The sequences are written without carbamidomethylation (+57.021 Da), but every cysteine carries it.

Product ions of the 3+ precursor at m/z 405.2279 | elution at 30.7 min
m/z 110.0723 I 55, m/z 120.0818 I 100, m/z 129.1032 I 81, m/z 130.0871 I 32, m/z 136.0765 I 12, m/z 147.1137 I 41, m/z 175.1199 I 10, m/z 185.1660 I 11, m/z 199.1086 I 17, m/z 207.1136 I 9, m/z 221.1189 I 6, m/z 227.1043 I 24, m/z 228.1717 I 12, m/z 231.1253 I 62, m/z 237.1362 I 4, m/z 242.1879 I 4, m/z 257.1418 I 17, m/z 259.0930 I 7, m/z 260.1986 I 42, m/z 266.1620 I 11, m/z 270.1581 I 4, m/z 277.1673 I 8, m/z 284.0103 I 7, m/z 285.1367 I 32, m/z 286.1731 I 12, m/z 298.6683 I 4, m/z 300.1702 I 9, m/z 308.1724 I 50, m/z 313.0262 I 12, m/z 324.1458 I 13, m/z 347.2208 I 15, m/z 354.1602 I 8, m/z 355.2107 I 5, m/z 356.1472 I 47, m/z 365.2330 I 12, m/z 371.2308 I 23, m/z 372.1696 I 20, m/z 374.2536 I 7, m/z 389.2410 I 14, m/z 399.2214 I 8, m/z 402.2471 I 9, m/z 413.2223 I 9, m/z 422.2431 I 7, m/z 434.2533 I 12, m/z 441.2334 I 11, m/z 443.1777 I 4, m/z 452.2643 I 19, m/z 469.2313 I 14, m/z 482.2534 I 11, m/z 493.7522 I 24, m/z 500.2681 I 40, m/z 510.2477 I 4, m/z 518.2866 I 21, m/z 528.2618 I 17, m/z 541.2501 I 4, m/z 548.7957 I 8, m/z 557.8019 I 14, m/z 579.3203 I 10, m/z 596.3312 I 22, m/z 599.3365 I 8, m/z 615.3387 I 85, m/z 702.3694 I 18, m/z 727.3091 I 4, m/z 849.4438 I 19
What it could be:
  VKHFSPEELK - very high
Monoisotopic mass: 1212.6503 Da
Mass error: +9.5 ppm
Matched intensity: 75%
Source protein: Alpha-crystallin B chain (CRYAB, P02511)
Location: 81-90
Annotation: 110.07 is H immonium, 120.08 is F immonium, 129.10 is y1-H2O+, 130.09 is y1-NH3+, 147.11 is y1+, 199.11 is internal PE-CO, 227.10 is internal PE, 228.17 is b2+, 242.19 is y2-H2O+, 257.14 is internal HF-CO, 259.09 is internal EE, 260.20 is y2+, 266.16 is internal KH, 285.14 is internal HF, 300.17 is b5++, 308.17 is y5++, 347.22 is b3-H2O+, 354.16 is internal HFS-H2O, 356.15 is internal PEE, 365.23 is b3+, 371.23 is y3-H2O+, 372.17 is internal HFS, 389.24 is y3+, 399.22 is parent-H2O+++, 413.22 is b7++, 443.18 is internal SPEE, 469.23 is b8-NH3++, 493.75 is y8++, 500.27 is y4-H2O+, 518.29 is y4+, 548.80 is y9-H2O++, 557.80 is y9++, 599.34 is b5+, 615.34 is y5+, 702.37 is y6+, 849.44 is y7+

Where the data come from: This one is from Homo sapiens. Which fragmentation method? HCD.